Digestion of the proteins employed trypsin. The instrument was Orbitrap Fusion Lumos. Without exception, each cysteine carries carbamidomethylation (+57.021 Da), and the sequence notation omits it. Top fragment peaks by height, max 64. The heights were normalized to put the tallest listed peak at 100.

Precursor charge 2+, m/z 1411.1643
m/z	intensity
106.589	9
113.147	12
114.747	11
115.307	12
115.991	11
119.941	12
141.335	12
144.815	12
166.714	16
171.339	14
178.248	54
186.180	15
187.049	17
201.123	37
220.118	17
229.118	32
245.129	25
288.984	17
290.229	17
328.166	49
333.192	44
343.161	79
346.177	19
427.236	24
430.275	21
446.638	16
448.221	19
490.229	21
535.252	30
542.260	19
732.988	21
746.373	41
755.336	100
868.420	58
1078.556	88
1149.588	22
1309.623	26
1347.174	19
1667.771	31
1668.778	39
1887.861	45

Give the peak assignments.
333.192 y2 +WK
448.221 y3 +D
535.252 y4 +S
755.336 y6 +GY
868.420 y7 +I
1078.556 y9 +PI
1149.588 y10 +A
1309.623 y11 +C
1667.771 y15
1887.861 y17 +GY
229.118 b2 +DI
343.161 b3 +N
490.229 b4 +F
201.123 a2
245.129 FP internal
328.166 PFT-18 internal
346.177 PFT internal
1668.778 y15 iso1

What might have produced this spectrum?
* DINFPFTVGYGATECAPIIGYSDWK, probability 99%

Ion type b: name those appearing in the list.
b2, b3 and b4.

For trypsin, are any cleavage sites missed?
No missed cleavages.

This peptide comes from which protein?
AMP-binding enzyme (CTI18_09265, A0A0H5B7E6), residues 346 to 370; the same sequence is also encoded elsewhere (other genes: 7).